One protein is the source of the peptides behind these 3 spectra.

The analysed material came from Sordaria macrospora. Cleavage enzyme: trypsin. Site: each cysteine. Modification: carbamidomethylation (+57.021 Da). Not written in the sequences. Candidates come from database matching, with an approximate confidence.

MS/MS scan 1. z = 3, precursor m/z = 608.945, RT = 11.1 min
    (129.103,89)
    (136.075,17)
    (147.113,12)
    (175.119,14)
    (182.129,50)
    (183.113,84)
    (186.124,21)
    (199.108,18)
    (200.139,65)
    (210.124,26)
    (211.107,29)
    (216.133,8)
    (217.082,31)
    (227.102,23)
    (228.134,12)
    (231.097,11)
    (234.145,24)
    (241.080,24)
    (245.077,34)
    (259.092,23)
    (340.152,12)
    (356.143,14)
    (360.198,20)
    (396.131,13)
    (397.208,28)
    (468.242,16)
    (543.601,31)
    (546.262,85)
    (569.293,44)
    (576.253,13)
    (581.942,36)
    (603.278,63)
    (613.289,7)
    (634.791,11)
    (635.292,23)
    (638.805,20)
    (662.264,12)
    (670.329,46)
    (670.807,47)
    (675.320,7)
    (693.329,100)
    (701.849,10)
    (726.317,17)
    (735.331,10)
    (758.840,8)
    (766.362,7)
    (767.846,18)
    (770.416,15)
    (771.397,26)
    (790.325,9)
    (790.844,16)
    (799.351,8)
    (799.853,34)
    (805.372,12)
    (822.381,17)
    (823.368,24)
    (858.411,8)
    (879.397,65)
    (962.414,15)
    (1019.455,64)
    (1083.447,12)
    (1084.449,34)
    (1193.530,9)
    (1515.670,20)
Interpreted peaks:
* 175.119 = y_1
* 360.198 = y_3
* 546.262 = y_5
* 693.329 = y_6
* 822.381 = y_7
* 879.397 = y_8
* 1083.447 = y_10
* 634.791 = y_12^2
* 799.351 = y_15^2
* 228.134 = b_2
* 790.325 = b_15^2
* 675.320 = y_6-H2O
* 1019.455 = y_10-CH4SO
* 1193.530 = y_11-H2O
* 726.317 = y_14-NH3^2
* 790.844 = y_15-NH3^2
* 210.124 = b_2-H2O
* 211.107 = b_2-NH3
* 340.152 = b_3-NH3
* 1515.670 = b_15-CH4SO
* 200.139 = a_2
* 603.278 = precursor-NH3^3
Best hit: QVEEAGKGM(+15.99)GEFGENAR
Probability correct: 99%

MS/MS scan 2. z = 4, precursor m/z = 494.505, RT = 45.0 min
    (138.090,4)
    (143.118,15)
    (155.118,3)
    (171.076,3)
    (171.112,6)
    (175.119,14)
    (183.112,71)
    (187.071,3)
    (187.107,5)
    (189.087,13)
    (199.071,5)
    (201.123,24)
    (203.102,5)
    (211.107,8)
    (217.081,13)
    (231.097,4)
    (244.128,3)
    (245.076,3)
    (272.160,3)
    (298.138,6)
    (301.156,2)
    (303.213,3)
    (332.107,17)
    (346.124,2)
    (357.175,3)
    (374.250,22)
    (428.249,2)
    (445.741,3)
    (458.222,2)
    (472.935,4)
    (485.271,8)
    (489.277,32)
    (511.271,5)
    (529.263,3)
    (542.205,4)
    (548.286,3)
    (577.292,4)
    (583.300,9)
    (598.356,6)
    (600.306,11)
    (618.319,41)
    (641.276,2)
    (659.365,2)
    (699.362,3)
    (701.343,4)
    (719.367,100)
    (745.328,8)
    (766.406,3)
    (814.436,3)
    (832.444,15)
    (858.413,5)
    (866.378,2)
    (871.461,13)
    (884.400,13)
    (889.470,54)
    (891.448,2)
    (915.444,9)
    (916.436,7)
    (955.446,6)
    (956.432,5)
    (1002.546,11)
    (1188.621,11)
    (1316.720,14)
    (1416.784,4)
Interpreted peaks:
* 175.119 = y_1
* 303.213 = y_2
* 374.250 = y_3
* 489.277 = y_4
* 618.319 = y_5
* 719.367 = y_6
* 832.444 = y_7
* 889.470 = y_8
* 1188.621 = y_11
* 1316.720 = y_12
* 600.306 = y_5-H2O
* 814.436 = y_7-H2O
* 871.461 = y_8-H2O
* 211.107 = b_2-H2O
* 298.138 = b_3-H2O
* 542.205 = b_5-H2O
* 641.276 = b_6-H2O
* 884.400 = b_8-H2O
* 201.123 = a_2
* 143.118 = int(LG-CO)
* 171.112 = int(LG)
* 187.071 = int(DA)
* 187.107 = int(VS)
* 189.087 = int(SE-CO)
* 199.071 = int(SE-H2O)
* 203.102 = int(TE-CO)
* 217.081 = int(SE)
* 231.097 = int(TE)
* 244.128 = int(KD)
* 245.076 = int(ED)
* 272.160 = int(GLT)
* 332.107 = int(SED)
* 346.124 = int(TED)
* 357.175 = int(DALG)
* 428.249 = int(KDAL)
* 458.222 = int(DVKD)
Best hit: EVSEDVKDALGLTEDAKR
Probability correct: 99%

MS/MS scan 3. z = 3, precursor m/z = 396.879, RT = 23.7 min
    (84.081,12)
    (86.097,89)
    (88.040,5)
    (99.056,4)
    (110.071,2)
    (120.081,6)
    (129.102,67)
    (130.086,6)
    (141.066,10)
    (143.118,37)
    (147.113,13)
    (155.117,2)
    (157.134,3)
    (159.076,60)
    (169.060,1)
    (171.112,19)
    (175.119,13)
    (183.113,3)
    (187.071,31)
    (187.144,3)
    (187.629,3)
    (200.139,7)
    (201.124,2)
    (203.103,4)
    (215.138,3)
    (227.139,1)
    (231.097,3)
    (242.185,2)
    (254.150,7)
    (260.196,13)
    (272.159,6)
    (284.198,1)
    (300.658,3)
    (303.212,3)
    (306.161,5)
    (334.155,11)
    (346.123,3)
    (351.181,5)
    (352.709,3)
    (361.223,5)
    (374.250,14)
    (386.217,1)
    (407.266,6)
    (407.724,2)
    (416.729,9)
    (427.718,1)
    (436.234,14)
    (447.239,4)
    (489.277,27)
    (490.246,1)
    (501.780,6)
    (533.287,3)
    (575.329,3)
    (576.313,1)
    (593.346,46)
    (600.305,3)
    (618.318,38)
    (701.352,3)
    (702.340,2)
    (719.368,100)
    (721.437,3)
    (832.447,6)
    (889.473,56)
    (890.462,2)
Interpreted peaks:
* 175.119 = y_1
* 303.212 = y_2
* 374.250 = y_3
* 187.629 = y_3^2
* 489.277 = y_4
* 618.318 = y_5
* 719.368 = y_6
* 832.447 = y_7
* 416.729 = y_7^2
* 889.473 = y_8
* 501.780 = y_9^2
* 187.071 = b_2
* 600.305 = y_5-H2O
* 300.658 = y_5-H2O^2
* 701.352 = y_6-H2O
* 702.340 = y_6-NH3
* 351.181 = y_6-H2O^2
* 407.724 = y_7-H2O^2
* 436.234 = y_8-H2O^2
* 169.060 = b_2-H2O
* 88.040 = a_1
* 159.076 = a_2
* 272.159 = a_3
* 143.118 = int(LG-CO)
* 171.112 = int(LG)
* 187.144 = int(LT-CO)
* 200.139 = int(AK)
* 203.103 = int(TE-CO)
* 215.138 = int(LT)
* 231.097 = int(TE)
* 284.198 = int(LGL)
* 346.123 = int(TED)
* 84.081 = imm K-NH3
* 86.097 = imm L/I
Best hit: DALGLTEDAKR
Probability correct: 99%

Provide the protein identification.
Uncharacterized protein (SMACR_01113, A0A8S8ZP34).

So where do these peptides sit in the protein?
QVEEAGKGMGEFGENAR (42-58), EVSEDVKDALGLTEDAKR (100-117), DALGLTEDAKR (107-117).

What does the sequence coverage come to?
Coverage: 35 of 265 residues, 13%.